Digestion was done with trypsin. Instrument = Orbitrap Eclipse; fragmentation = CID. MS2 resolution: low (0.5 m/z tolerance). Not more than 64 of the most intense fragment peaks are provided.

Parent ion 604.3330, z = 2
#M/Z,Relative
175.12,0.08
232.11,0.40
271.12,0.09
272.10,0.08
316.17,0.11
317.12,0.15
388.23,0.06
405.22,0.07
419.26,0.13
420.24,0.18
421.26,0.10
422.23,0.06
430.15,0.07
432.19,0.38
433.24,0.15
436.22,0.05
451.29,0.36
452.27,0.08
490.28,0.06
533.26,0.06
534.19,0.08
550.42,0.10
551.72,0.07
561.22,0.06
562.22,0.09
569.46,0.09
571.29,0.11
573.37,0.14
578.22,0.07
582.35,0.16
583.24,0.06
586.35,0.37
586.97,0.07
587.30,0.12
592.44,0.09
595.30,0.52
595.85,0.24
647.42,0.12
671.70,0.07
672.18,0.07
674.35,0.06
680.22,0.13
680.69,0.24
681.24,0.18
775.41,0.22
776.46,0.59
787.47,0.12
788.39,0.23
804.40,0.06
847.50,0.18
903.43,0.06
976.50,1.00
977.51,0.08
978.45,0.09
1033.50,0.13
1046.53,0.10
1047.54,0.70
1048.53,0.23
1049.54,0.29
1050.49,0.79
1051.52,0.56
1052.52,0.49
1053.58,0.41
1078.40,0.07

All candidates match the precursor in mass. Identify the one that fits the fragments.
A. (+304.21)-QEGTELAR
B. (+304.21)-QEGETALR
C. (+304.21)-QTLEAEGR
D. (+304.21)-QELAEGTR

C fits best. Per candidate, the matched b and y ions number 6 for A, 6 for B, 14 for C and 8 for D.

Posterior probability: 99%
Matched peaks:
y1: 175.12
y2: 232.11
y7++: 388.23
a1: 405.22
y4: 432.19
b1: 433.24
b2: 534.19
y5: 561.22
p-H2O++: 595.30
b3: 647.42
y6: 674.35
y7: 775.41
b4: 776.46
b5: 847.50
b6: 976.50
b6 iso1: 977.51
b7: 1033.50